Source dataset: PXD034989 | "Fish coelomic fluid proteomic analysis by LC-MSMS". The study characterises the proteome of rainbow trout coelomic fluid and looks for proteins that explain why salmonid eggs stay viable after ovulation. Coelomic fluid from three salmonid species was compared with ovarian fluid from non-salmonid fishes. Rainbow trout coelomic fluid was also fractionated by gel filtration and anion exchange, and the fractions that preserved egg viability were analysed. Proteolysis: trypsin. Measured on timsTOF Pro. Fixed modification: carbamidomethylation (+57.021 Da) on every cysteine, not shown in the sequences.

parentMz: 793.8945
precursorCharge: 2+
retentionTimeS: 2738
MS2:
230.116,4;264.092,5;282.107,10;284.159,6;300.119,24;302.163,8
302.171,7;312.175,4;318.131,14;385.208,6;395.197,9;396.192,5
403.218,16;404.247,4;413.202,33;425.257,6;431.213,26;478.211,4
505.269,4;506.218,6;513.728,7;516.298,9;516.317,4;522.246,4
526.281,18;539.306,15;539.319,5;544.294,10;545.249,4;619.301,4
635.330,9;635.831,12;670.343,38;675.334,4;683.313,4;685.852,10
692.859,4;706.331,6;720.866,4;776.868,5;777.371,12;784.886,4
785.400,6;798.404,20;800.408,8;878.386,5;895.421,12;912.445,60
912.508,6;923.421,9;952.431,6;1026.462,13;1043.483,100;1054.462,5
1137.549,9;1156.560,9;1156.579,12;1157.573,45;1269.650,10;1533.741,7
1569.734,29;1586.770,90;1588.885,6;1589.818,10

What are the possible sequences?
ESTLLMNQMNIHR
Confidence: secure, 99%

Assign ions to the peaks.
[(312.175, "y2"), (425.257, "y3"), (539.306, "y4"), (670.343, "y5"), (798.404, "y6"), (912.445, "y7"), (1043.483, "y8"), (522.246, "y8^2"), (1156.579, "y9"), (1269.650, "y10"), (635.330, "y10^2"), (685.852, "y11^2"), (318.131, "b3"), (431.213, "b4"), (544.294, "b5"), (675.334, "b6"), (895.421, "y7-NH3"), (1026.462, "y8-NH3"), (513.728, "y8-NH3^2"), (720.866, "y12-NH3^2"), (300.119, "b3-H2O"), (413.202, "b4-H2O"), (526.281, "b5-H2O"), (403.218, "a4"), (516.298, "a5"), (784.886, "parent-H2O^2"), (1586.770, "parent"), (284.159, "internal-STL-H2O"), (302.171, "internal-STL"), (635.831, "y10^2 iso1")]

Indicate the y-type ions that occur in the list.
y2, y3, y4, y5, y6, y7, y8, y9, y10 and y11.

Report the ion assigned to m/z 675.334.
Ion b6 is the peak at m/z 675.334: the first 6 residues (ESTLLM), charge 1+.

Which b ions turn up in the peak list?
b3, b4, b5 and b6.

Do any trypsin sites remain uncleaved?
No, none.